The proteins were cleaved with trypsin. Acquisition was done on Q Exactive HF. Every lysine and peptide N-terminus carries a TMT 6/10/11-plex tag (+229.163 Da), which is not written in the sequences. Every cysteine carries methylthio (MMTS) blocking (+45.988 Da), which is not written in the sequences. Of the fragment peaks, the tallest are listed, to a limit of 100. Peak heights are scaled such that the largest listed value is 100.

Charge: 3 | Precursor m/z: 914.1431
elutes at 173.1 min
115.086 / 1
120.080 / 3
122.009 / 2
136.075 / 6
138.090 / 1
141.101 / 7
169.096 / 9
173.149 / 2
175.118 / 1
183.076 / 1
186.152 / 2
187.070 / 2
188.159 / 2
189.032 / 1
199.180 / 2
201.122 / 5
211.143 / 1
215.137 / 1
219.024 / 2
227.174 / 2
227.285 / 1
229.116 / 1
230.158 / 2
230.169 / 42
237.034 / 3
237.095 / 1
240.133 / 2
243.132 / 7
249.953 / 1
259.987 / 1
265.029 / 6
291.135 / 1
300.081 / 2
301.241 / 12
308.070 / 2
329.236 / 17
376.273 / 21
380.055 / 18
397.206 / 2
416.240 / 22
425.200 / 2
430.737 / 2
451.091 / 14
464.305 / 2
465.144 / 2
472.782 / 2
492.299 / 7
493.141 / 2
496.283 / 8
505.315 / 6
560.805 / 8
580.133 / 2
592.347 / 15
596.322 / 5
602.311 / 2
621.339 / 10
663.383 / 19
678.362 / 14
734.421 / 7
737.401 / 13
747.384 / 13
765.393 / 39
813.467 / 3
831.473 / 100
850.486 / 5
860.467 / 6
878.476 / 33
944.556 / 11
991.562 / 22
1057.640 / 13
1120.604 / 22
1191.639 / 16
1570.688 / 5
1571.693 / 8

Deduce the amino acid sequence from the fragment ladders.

Precursor (3+) at m/z 914.1431: neutral mass 2739.407 Da.

Reading from the C-terminal end, the y series starts at water plus a proton (19.018):
y1 376.273: +357.255 = K(+229.16)
y2 505.315: +129.042 = E
y3 592.347: +87.032 = S
y4 663.383: +71.036 = A
y5 734.421: +71.038 = A
y6 831.473: +97.052 = P
y7 944.556: +113.083 = L/I
y8 1057.640: +113.084 = L/I
Last y ion to whole peptide (MH+): 1682.77 = an unread stretch

b ladder, read from the N-terminal end, beginning with a proton (1.007):
b1 329.236: +328.229 = V with the terminal +229.16
b2 492.299: +163.063 = Y
b3 621.339: +129.040 = E
b4 678.362: +57.023 = G
b5 765.393: +87.031 = S
b6 878.476: +113.083 = L/I
b7 991.562: +113.086 = L/I
b8 1120.604: +129.042 = E
b9 1191.639: +71.035 = A
b? 1570.688: +379.049 = an unread stretch

Given the precursor mass, the b ion at 1570.688 and the y ion at 1057.640 break bonds that are 113.09 apart: L/I

From these steps alone: VYEGSLLEA[gap 379.049]LLLPAASEK. L = Leu or Ile.

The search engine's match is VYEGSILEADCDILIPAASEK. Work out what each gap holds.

Gap 379.049 -> DC(mmts)D (379.051)
Its calculated mass is 2739.412 Da, and the precursor gives 2739.407.

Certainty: 99%
Ions assigned:
mz,ion
376.273,y1
505.315,y2
592.347,y3
663.383,y4
734.421,y5
831.473,y6
416.240,y6++
944.556,y7
472.782,y7++
1057.640,y8
329.236,b1
492.299,b2
621.339,b3
678.362,b4
765.393,b5
878.476,b6
991.562,b7
1120.604,b8
1191.639,b9
1570.688,b12
813.467,y6-H2O
747.384,b5-H2O
860.467,b6-H2O
301.241,a1
464.305,a2
737.401,a5
850.486,a6
141.101,int PA-CO
169.096,int PA
187.070,int EG
199.180,int IL-CO
201.122,int SI
211.143,int IP
215.137,int LE-CO
227.174,int IL
229.116,int DI
237.034,int DC-CO
240.133,int PAA
243.132,int LE
265.029,int DC
380.055,int DCD
451.091,int ADCD
493.141,int DCDI
136.075,imm. Y
230.169,whole tag
1571.693,b12 iso1